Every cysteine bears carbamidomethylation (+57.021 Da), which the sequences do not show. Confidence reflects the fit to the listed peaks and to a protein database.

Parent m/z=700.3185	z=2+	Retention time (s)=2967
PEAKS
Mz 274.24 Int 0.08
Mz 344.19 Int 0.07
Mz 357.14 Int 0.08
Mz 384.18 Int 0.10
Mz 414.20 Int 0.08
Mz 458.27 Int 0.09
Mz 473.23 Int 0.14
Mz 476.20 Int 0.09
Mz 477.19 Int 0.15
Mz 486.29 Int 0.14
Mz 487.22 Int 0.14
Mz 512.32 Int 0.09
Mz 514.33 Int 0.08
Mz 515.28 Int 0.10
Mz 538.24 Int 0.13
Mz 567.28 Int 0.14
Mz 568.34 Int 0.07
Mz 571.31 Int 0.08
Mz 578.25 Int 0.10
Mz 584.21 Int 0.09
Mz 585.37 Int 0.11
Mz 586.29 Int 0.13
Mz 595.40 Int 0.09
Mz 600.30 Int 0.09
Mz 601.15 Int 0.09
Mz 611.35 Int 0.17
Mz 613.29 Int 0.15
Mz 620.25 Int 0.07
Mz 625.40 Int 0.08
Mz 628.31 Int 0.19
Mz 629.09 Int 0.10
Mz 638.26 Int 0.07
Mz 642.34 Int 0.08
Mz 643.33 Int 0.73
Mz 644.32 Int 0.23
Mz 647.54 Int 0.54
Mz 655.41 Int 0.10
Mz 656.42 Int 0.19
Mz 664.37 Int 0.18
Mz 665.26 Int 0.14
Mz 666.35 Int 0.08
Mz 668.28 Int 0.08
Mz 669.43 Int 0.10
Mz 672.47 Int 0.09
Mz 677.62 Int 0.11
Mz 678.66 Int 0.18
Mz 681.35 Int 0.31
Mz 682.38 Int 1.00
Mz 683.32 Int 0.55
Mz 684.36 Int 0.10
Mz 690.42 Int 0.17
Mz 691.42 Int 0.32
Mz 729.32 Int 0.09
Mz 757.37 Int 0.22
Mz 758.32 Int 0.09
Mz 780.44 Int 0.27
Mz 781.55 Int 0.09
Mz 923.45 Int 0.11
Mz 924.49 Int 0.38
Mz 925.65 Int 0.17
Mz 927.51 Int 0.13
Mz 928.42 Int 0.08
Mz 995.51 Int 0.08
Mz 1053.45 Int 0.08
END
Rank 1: DEVEFHPAYHR (0.99)
Molecular formula: C63H86N18O19 | Theoretical neutral mass: 1398.6317 Da | Bonds covered: 4 of 10 | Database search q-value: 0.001 | Source protein: Acyl-CoA dehydrogenase (MXAN_7311, Q1CVZ9) | Residues: 86-96 | Protein's organism: Myxococcus xanthus | Observed mass: 1398.622 Da | Order not fixed by the main ion series: D1-V3, P7-R11
Matched peaks: 643.33 = y5, 780.44 = y6, 927.51 = y7, 344.19 = b3, 473.23 = b4, 620.25 = b5, 757.37 = b6, 458.27 = y3-NH3, 625.40 = y5-H2O, 691.42 = parent-H2O++, 644.32 = y5 M+1, 758.32 = b6 M+1, 781.55 = y6 M+1, 928.42 = y7 M+1

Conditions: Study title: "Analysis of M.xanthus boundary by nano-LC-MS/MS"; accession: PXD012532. Species sampled: Myxococcus xanthus DK 1622. Conditions of this sample: strain: DK1622; material: colony cells from interaction zone; medium: CTT agar (1.5%); pairing: wild type with wild type (non-boundary); genotype: wild type. The digestion used trypsin. Fragmentation: CID; instrument: LTQ Orbitrap Velos. Fragment m/z values are accurate only to about 0.5.